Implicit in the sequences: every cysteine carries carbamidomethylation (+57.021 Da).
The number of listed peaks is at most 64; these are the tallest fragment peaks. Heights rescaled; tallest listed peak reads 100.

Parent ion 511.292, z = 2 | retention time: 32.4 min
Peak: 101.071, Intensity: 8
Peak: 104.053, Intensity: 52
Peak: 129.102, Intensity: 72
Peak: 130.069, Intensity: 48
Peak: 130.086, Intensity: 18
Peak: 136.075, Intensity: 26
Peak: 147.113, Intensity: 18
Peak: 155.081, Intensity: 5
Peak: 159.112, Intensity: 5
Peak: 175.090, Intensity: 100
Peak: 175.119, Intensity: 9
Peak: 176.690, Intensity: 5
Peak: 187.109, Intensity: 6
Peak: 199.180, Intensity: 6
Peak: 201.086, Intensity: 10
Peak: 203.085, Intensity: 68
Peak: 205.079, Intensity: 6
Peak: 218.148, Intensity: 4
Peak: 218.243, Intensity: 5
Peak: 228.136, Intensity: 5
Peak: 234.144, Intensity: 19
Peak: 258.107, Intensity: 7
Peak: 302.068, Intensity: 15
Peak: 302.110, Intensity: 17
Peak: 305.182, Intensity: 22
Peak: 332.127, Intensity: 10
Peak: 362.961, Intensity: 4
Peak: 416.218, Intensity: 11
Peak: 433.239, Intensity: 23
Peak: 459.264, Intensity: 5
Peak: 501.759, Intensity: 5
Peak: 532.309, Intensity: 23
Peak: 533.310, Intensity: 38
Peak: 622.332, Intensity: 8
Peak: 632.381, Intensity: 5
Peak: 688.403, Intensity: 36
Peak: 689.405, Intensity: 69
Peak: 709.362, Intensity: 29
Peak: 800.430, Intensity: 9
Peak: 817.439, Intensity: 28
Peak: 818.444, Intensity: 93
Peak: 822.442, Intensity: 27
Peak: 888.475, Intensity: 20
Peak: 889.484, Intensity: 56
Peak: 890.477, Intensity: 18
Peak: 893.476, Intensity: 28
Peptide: KALSYAVNR
Est. probability: 90%
Not ruled out: none
Modifications: none
Chemical formula: C45H76N14O13
Calculated mass: 1020.5716 Da
Intensity explained: 12%
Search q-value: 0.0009
Protein: Peptide ABC transporter substrate-binding protein (BSQ49_02160, A0A3S6QMI3)
Protein positions: 309-317
Protein's organism: Liquorilactobacillus hordei
Measured neutral mass: 1020.569 Da
Order not fixed by the main ion series: A6-N8
Fragment ions:
  709.362 y6
  893.476 y8
  822.442 y7
  136.075 imm Y
  175.119 y1
  622.332 y5
  459.264 y4
Probably co-isolated: MAEGVVQSAK, charge 2, m/z 510.26; its peaks: y1 147.113, b2 203.085, y2 218.148, y3 305.182, b3 332.127, y4 433.239, y5 532.309, y8 817.439, y9 888.475

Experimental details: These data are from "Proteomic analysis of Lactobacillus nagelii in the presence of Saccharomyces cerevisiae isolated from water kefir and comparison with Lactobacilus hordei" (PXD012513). Recorded for this sample: organism: Liquorilactobacillus hordei; strain: TMW 1.1822; material: whole culture cells; treatment: none (single culture); time: 10 hour; medium: water kefir medium. Digestion enzyme: trypsin. Instrument = Q Exactive HF; fragmentation = HCD.